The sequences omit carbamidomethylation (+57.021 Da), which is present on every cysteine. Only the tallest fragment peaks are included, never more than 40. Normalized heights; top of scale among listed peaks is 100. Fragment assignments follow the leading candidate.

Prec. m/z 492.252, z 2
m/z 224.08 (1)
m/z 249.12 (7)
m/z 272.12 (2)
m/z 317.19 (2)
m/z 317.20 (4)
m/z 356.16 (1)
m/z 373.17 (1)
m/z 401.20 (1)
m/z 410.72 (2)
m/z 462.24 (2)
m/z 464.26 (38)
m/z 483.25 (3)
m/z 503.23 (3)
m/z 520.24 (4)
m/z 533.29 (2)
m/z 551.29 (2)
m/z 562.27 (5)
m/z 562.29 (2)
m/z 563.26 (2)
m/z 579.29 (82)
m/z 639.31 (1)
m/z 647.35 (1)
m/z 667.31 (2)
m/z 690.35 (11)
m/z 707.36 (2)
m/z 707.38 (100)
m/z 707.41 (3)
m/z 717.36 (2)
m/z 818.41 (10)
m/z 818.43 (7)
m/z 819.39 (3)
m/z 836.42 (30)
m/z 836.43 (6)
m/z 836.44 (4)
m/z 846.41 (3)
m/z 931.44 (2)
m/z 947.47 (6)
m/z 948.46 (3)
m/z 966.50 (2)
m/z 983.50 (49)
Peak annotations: 317.20 (y3 +AAR), 464.26 (y4 +F), 579.29 (y5 +D), 707.38 (y6 +K), 836.43 (y7 +E), 520.24 (b4), 667.31 (b5 +F), 562.27 (y5-NH3), 690.35 (y6-NH3), 818.41 (y7-H2O), 819.39 (y7-NH3), 249.12 (a2), 639.31 (a5), 483.25 (prec-H2O 2+), 983.50 (prec), 373.17 (int(EKD)), 462.24 (int(KDFA))
First choice: FEKDFAAR, confident, 99%
Modified residues: none | Elemental formula: C45H66N12O13 | Explained intensity: 80% | Backbone bonds with an ion: 5 of 7 | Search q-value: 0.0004 | Observed mass: 982.489 Da | Cleavage: one end was not made by the enzyme

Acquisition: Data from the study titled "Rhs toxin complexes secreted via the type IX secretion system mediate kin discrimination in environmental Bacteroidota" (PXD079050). The material is from Chryseobacterium nematophagum. Sample conditions: material: culture supernatant (secreted proteins); genotype: wild type; time: overnight culture; extract: TCA precipitation. Proteins were subjected to digestion with trypsin. Instrument used: timsTOF HT.